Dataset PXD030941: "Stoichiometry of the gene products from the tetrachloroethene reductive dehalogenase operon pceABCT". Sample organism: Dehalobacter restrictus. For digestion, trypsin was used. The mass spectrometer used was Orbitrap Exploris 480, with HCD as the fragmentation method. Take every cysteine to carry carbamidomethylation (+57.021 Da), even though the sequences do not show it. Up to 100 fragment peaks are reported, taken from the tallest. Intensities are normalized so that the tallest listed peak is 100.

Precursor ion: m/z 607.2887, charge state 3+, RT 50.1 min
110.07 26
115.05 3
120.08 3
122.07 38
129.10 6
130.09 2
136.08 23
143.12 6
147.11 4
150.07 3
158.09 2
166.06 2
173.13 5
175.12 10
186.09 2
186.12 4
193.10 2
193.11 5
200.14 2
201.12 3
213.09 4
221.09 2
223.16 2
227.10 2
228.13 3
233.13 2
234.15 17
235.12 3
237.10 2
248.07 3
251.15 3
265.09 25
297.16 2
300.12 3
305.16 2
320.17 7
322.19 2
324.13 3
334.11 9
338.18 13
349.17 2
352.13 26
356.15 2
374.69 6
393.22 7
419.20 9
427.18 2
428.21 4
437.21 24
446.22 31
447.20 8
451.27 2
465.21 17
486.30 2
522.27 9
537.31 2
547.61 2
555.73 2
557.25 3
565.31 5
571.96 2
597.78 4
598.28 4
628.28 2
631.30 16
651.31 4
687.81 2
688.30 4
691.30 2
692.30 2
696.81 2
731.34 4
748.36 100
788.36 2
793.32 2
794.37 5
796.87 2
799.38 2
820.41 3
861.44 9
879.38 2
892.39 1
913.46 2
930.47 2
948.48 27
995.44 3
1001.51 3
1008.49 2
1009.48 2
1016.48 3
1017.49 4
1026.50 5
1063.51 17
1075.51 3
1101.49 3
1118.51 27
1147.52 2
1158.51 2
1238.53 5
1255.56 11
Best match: GGISIHPYSNYGQPDSK (90%)
Mods: none; Formula: C80H118N22O27; Precursor mass error: -5.2 ppm; Matched intensity: 31%; Bonds covered: 12 of 16; Protein match: NADPH-dependent 7-cyano-7-deazaguanine reductase (queF, A0A857DFD1); Position in protein: 124-140; Precursor neutral mass: 1818.844 Da
Interpreted peaks: 110.07 -> imm(H); 115.05 -> b2; 129.10 -> y1-H2O; 130.09 -> y1-NH3; 136.08 -> imm(Y); 147.11 -> y1; 200.14 -> a3; 228.13 -> b3; 234.15 -> y2; 297.16 -> b4-H2O; 300.12 -> int PDS; 320.17 -> int SIH-H2O; 338.18 -> int SIH; 349.17 -> y3; 428.21 -> y4-H2O; 446.22 -> y4; 451.27 -> int ISIH; 537.31 -> a6; 557.25 -> y5-NH3; 565.31 -> b6; 628.28 -> y11++; 631.30 -> y6; 687.81 -> y12-H2O++; 688.30 -> y12-NH3++; 696.81 -> y12++; 788.36 -> y14-NH3++; 794.37 -> y7; 796.87 -> y14++; 995.44 -> y9; 1008.49 -> b10-H2O; 1009.48 -> b10-H2O M+1; 1026.50 -> b10; 1158.51 -> y10; 1238.53 -> y11-NH3; 1255.56 -> y11